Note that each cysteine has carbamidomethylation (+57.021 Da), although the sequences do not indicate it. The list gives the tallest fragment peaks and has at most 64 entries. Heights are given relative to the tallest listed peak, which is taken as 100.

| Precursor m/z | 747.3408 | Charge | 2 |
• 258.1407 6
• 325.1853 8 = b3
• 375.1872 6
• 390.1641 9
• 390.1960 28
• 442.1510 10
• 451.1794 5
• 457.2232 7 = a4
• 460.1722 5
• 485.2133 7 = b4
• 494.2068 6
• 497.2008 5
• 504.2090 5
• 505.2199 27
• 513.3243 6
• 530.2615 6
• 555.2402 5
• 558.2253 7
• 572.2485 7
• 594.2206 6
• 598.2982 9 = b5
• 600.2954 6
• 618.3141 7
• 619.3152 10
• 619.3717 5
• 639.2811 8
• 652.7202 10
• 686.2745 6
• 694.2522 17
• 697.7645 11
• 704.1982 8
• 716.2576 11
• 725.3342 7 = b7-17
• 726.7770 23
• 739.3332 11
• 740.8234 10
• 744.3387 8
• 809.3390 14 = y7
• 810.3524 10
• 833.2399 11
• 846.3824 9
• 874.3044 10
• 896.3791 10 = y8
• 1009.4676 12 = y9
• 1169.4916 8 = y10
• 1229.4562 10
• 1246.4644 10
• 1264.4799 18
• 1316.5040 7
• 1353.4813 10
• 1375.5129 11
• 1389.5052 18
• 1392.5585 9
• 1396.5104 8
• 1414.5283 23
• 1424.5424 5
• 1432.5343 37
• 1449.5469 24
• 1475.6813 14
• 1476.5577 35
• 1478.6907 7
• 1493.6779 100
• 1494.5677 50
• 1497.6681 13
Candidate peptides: {"PNICLSGTCENTK": 0.70, "another sequence or form": 0.30}

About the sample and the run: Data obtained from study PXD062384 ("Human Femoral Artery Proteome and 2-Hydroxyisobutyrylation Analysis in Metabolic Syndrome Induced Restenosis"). The sample was sourced from Homo sapiens. Proteins were cut into peptides with trypsin. MS instrument: timsTOF Pro. Charge deconvolution was applied to those fragments whose charge was readable.